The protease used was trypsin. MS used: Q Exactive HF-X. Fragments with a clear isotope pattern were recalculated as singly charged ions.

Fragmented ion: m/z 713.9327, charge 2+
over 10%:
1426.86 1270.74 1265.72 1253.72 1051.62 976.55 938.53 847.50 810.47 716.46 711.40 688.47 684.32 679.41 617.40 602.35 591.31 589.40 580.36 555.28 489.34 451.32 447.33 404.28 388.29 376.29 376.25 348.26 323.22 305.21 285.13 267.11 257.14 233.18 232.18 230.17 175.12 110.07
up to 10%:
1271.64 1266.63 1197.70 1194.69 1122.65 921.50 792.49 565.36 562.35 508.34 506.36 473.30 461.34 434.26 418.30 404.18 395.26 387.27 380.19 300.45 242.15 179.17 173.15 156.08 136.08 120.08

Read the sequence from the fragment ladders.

Precursor m/z 713.9327, charge 2+, neutral mass 1425.851 Da.

y ions read from the C-terminal end; the starting point is water plus a proton (19.018):
y1 451.32: +432.30 = K(+304.21)
y2 580.36: +129.04 = E
y3 711.40: +131.04 = M
y4 810.47: +99.07 = V
y5 938.53: +128.06 = Q
y6 1051.62: +113.09 = L/I
Subtract the last y ion from the whole peptide (MH+): 375.24 = A with the terminal +304.21

b fragments, read from the N-terminus, starting with one proton (1.007):
b1 376.25: +375.24 = A with the terminal +304.21
b2 489.34: +113.09 = L/I
b3 617.40: +128.06 = Q
b4 716.46: +99.06 = V
b5 847.50: +131.04 = M
b6 976.55: +129.05 = E
(MH+ - H2O) less the final b ion: 432.30 = K(+304.21)

The sequence assigned to this spectrum is (tmtpro)-ALQVMEK(tmtpro), and its computed mass is 1425.851 Da. Telling L from I takes more than these masses.

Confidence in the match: 0.99
Assigned peaks: 617.40 = b(3) | 376.25 = b(1) | 451.32 = y(1) | 305.21 = intact tag | 716.46 = b(4) | 489.34 = b(2) | 1426.86 = parent | 711.40 = y(3) | 348.26 = a(1) | 580.36 = y(2) | 810.47 = y(4) | 847.50 = b(5) | 976.55 = b(6) | 1051.62 = y(6) | 938.53 = y(5) | 589.40 = a(3) | 688.47 = a(4) | 242.15 = internal LQ | 461.34 = a(2) | 921.50 = y(5)-NH3 | 562.35 = y(2)-H2O